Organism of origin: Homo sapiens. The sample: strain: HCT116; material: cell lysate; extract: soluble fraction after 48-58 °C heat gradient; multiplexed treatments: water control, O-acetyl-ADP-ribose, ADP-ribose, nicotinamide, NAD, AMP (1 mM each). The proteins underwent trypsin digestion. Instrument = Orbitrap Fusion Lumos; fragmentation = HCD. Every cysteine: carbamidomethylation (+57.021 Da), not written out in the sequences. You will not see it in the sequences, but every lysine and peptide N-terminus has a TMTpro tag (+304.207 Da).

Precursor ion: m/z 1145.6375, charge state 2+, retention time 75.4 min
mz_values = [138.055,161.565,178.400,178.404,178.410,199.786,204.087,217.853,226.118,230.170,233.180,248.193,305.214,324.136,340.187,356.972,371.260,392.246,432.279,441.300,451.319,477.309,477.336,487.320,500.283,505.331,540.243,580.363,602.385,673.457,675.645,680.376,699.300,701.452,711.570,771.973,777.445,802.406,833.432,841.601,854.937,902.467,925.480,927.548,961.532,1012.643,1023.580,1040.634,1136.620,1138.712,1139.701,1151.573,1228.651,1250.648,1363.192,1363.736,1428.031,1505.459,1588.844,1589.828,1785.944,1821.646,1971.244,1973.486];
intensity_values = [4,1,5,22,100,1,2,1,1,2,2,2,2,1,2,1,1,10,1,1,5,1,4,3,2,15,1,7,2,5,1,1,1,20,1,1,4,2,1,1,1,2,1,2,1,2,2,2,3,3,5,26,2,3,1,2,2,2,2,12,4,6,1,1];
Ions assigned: 451.32 [y1 +K], 580.36 [y2 +E], 925.48 [y5 +TED], 1151.57 [y7 +PE], 1250.65 [y8 +V], 1363.74 [y9 +L], 1589.83 [y11 +PQ[Deamidated]], 1785.94 [y13 +PV], 392.25 [b1 +S], 505.33 [b2 +L], 602.39 [b3 +P], 701.45 [b4 +V], 927.55 [b6 +PQ[Deamidated]], 1040.63 [b7 +L], 1139.70 [b8 +V], 487.32 [b2-H2O], 477.34 [a2], 673.46 [a4], 1012.64 [a7], 340.19 [int. PQ[Deamidated]L], 305.21 [intact tag]
Possible peptides:
- SLPVPQ[Deamidated]LVPETEDEK - 0.95
Formula: C90[13C]14H170N18[15N]4O34
Error: +0.2 ppm
Intensity explained: 40%
Backbone bonds with an ion: 10 of 14
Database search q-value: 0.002
Residues whose order the peaks leave open: P5-Q6, P9-E10, T11-D13